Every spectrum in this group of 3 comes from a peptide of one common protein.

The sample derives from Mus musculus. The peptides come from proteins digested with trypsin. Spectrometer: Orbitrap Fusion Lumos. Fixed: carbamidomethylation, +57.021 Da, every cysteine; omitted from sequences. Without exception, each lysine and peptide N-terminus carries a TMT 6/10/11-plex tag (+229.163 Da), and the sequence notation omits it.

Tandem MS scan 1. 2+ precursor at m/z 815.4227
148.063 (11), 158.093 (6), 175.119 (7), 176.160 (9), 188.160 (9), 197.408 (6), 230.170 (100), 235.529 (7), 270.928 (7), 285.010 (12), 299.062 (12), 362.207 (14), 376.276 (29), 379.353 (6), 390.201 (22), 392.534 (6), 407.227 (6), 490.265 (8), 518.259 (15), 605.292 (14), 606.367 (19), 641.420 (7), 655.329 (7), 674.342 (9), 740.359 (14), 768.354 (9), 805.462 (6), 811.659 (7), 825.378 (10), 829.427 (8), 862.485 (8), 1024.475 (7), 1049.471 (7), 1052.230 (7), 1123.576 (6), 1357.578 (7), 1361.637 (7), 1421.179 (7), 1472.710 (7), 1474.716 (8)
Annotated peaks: y1 (376.276) | y3 (606.367) | y5 (805.462) | y6 (862.485) | b1 (390.201) | b2 (518.259) | b3 (605.292) | b4 (768.354) | b5 (825.378) | b7 (1024.475) | a1 (362.207) | a2 (490.265) | a4 (740.359) | tag ion (230.170)
Putative IDs:
#1 CQSYGAQTEK	firm, 99%

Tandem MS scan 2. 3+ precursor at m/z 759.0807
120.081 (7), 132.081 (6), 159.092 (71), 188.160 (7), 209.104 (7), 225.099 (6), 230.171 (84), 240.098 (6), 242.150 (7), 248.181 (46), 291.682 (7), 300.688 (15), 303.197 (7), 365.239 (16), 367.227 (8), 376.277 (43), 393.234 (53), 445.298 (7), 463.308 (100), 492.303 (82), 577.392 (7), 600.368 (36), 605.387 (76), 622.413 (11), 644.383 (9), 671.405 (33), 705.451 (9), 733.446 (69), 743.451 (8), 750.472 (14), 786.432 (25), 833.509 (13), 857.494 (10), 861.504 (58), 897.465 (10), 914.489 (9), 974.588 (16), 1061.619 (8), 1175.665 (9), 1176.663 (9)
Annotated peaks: y1 (376.277) | y2 (463.308) | y3 (600.368) | y3(2+) (300.688) | y4 (671.405) | y5 (786.432) | y6 (914.489) | b1 (393.234) | b2 (492.303) | b3 (605.387) | b4 (733.446) | b5 (861.504) | b6 (974.588) | b7 (1061.619) | b8 (1175.665) | y2-H2O (445.298) | y3-H2O(2+) (291.682) | y6-NH3 (897.465) | a1 (365.239) | a3 (577.392) | a4 (705.451) | a5 (833.509) | int. AH (209.104) | int. HS (225.099) | int. LQ (242.150) | imm W (159.092) | tag ion (230.171) | b8 13C (1176.663)
Putative IDs:
#1 YVLQQLSNWQDAHSK	firm, 99%

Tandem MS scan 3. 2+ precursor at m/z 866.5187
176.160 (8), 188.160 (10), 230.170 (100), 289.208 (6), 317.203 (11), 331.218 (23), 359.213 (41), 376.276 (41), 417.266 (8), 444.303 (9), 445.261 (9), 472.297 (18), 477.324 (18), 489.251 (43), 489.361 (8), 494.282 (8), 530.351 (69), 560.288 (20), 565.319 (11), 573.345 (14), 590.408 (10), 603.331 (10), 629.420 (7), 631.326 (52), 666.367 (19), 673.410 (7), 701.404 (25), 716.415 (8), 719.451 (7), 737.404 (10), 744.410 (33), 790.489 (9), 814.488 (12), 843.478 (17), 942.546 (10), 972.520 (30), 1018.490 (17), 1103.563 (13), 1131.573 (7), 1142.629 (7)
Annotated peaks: y1 (376.276) | y2 (477.324) | y3 (590.408) | y4 (719.451) | y5 (790.489) | b1 (359.213) | b2 (472.297) | b3 (573.345) | b4 (701.404) | b5 (814.488) | b6 (942.546) | b8 (1142.629) | a1 (331.218) | a2 (444.303) | a4 (673.410) | tag ion (230.170)
Putative IDs:
#1 EITQLQAEITK	firm, 99%

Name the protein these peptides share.
Huntingtin-associated protein 1 (Hap1, O35668).

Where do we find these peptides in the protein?
EITQLQAEITK (336-346), CQSYGAQTEK (351-360), YVLQQLSNWQDAHSK (553-567).

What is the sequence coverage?
covered=36; length=628 residues; coverage=6%